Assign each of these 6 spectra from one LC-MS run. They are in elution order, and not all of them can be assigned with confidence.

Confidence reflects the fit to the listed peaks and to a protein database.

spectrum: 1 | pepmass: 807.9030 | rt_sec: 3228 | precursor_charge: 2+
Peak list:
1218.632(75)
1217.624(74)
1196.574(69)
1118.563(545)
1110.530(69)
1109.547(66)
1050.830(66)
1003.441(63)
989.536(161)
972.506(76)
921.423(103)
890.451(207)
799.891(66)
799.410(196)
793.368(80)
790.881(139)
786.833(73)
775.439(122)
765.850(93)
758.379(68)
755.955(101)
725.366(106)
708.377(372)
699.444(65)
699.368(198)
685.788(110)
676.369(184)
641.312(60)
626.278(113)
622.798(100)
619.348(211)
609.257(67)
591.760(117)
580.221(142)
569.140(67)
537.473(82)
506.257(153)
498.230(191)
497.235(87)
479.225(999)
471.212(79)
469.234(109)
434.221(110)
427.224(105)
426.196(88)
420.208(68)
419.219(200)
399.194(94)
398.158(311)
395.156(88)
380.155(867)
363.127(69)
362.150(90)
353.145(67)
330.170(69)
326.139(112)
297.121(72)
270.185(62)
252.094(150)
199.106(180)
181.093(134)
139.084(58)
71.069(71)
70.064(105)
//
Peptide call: [+27.9949]-GNPTVEVDVGLSNGTK
Confidence: 0.85
Peak labels: b5-H2O (479.225) | b4-H2O (380.155) | y11 (1118.563) | y14(2+) (708.377) | y6 (619.348) | y9 (890.451) | y4 (419.219) | y14-H2O(2+) (699.368) | y7 (676.369) | PT internal (199.106) | y10 (989.536) | y5 (506.257) | y8 (775.439) | b6 (626.278) | imm P (70.064) | b9-H2O (921.423) | b5 (497.235) | y10-NH3 (972.506) | y12 iso1 (1218.632) | y12 (1217.624) | b3 (297.121) | b12 (1196.574) | b6-NH3 (609.257) | b11 (1109.547) | PTVEVD internal (641.312)

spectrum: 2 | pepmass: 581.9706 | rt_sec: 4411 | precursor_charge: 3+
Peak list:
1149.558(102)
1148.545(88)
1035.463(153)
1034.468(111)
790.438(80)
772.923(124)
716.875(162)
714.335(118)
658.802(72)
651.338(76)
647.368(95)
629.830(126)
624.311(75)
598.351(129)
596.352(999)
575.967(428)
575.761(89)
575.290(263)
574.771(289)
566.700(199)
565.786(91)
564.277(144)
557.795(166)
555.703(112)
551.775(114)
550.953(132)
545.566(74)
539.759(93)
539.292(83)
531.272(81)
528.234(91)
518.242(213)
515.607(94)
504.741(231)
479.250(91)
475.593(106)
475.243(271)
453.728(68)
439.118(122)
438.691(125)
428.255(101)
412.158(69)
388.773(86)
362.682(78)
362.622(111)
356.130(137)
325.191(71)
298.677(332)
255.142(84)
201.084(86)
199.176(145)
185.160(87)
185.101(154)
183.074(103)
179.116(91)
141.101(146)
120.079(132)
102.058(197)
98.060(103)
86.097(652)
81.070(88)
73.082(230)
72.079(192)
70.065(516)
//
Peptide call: EALEGADVVIIPAGVPR plus a calcium ion in place of two protons (+37.947 Da), site not determined
Confidence: 0.40
Peak labels: y6 (596.352) | imm L/I (86.097) | imm P (70.065) | parent-H2O(3+) (575.967) | y6(2+) (298.677) | imm V (72.079) | b10 (1035.463) | b2-H2O (183.074) | b11 iso1 (1149.558) | y4 (428.255) | b11 (1148.545) | b2 (201.084) | y2-NH3 (255.142) | y13(2+) (651.338)

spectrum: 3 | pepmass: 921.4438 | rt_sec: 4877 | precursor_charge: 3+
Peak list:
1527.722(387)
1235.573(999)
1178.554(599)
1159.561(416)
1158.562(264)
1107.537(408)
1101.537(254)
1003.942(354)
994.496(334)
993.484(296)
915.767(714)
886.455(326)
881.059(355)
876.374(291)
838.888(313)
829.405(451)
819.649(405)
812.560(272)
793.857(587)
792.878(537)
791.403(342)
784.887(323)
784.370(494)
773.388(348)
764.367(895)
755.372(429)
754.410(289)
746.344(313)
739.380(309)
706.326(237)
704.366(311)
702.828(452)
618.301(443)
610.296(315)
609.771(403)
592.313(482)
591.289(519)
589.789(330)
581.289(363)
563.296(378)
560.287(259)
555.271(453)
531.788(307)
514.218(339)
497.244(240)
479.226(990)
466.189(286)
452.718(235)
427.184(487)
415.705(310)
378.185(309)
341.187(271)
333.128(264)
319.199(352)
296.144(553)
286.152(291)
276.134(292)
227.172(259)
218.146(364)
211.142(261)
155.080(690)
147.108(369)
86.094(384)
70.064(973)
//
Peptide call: HT[+27.9949]GPGILSMANAGPGTNGSQFFIC[+57.0215]TAK
Confidence: 0.30
Alternative assignments: [+27.9949]-HTGPGILSMANAGPGTNGSQFFIC[+57.0215]TAK, 0.10
The fragments leave the site open.
Peak labels, assuming the first: b13 (1235.573) | y4 (479.226) | imm P (70.064) | y14(2+) (764.367) | parent-NH3(3+) (915.767) | GP internal (155.080) | b12 (1178.554) | b6(2+) (296.144) | y15(2+) (792.878) | b6 (591.289) | y15-NH3(2+) (784.370) | y5 (592.313) | b13(2+) (618.301) | y14-H2O(2+) (755.372) | b11 (1107.537) | b13-NH3(2+) (609.771) | y14 (1527.722) | imm L/I (86.094) | a6 (563.296) | y2 (218.146) | b21-NH3(2+) (1003.942) | y3 (319.199) | b8-H2O (773.388) | b8 (791.403) | b10 iso1 (994.496) | b12(2+) (589.789) | y7 (886.455) | b7 (704.366) | y6 (739.380) | b10 (993.484) | QF internal (276.134) | y10 (1158.562) | y9 (1101.537) | b10(2+) (497.244) | b9-H2O(2+) (452.718)

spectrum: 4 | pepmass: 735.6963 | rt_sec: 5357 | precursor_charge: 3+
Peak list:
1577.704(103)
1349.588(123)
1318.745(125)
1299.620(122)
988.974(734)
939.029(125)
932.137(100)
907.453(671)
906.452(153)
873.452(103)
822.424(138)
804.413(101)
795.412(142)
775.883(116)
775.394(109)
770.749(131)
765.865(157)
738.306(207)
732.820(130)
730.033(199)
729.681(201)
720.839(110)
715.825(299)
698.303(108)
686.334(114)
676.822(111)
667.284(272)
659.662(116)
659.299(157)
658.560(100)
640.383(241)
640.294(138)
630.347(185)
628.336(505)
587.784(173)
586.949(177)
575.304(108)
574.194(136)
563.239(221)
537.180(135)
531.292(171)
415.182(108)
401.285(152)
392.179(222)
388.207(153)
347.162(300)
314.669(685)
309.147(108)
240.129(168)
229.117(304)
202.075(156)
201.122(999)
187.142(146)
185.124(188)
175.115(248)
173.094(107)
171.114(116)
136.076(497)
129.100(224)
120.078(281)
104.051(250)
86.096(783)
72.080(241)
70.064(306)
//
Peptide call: none found

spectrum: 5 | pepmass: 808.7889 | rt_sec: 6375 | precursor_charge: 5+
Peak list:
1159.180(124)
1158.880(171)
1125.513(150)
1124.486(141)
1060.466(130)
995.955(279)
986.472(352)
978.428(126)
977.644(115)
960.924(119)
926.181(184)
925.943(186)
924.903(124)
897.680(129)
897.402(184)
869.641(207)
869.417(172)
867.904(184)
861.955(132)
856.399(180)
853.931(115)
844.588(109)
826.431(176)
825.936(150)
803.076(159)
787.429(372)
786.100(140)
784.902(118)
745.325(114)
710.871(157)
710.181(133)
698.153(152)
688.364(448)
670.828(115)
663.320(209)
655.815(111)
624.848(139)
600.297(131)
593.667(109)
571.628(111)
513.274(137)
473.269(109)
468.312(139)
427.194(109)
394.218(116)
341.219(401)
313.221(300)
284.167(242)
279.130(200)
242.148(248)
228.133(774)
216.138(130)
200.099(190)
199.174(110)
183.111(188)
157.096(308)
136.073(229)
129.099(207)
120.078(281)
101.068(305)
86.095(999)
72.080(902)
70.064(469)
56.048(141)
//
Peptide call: VGALLLC[+57.0215]DMAHISGLVAAQEAADPFEYC[+57.0215]DIVTTTTHK plus a sodium ion in place of a proton (+21.982 Da), site not determined
Confidence: 0.40
Peak labels: imm L/I (86.095) | imm V (72.080) | b3 (228.133) | imm P (70.064) | y6 (688.364) | b4 (341.219) | y7 (787.429) | b2 (157.096) | a4 (313.221) | imm F (120.078) | y17(2+) (995.955) | GAL internal (242.148) | y2 (284.167) | imm Y (136.073) | y14(2+) (856.399) | b16(2+) iso1 (826.431) | b16(2+) (825.936) | y19(2+) (1124.486) | y18(2+) (1060.466) | y15(2+) (924.903) | y7(2+) (394.218)

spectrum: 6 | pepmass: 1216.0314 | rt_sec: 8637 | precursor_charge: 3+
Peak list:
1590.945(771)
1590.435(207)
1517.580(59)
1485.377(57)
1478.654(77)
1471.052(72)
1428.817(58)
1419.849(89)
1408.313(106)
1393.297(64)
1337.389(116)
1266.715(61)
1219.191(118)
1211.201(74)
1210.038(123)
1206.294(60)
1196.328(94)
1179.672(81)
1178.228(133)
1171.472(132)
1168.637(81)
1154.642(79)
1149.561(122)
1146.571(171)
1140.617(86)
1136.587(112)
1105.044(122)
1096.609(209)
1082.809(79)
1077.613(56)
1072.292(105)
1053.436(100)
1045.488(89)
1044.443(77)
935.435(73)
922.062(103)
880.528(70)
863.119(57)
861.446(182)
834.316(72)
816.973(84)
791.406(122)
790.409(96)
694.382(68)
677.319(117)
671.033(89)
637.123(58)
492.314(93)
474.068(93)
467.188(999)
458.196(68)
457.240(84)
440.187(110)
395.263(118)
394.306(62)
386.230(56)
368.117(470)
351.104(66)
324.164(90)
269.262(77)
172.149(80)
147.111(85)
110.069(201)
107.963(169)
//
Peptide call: [+27.9949]-DSHVPILAPLPIGFAVFLVHLATIPITGTGINPAR
Confidence: 0.25
Alternative assignments: DS[+27.9949]HVPILAPLPIGFAVFLVHLATIPITGTGINPAR, 0.10
The fragments leave the site open.
Peak labels, assuming the first: b4 (467.188) | b3 (368.117) | y11 (1096.609) | y31(2+) (1590.435) | imm H (110.069) | b8 (861.446) | parent-H2O(3+) (1210.038) | b23(2+) (1219.191) | PILA internal (395.263) | b6 (677.319) | b7 (790.409) | PILAP internal (492.314) | SHV internal (324.164) | y28-H2O(2+) (1419.849) | b11 (1168.637) | y22(2+) (1154.642) | y27(2+) (1393.297) | b24-H2O(2+) (1266.715) | y28(2+) (1428.817) | y29(2+) (1485.377)

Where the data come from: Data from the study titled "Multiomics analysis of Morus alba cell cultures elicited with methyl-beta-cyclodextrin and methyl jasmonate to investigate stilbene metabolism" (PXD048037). The sample is from Morus alba. Morus alba cell suspension cultures were elicited with methyl-beta-cyclodextrin plus methyl jasmonate to study stilbene biosynthesis. Elicited and control cultures were sampled over a time course, and label-free proteomics was run at 24, 48 and 72 hours alongside RNA-seq used to reannotate the genome. Conditions of this sample: material: suspension culture cells; extract: total protein, phenol extraction, tryptic digest; time: 24 h. The digesting enzyme was trypsin. For these measurements the instrument was 6550 iFunnel Q-TOF LC/MS and fragmentation was done by CID.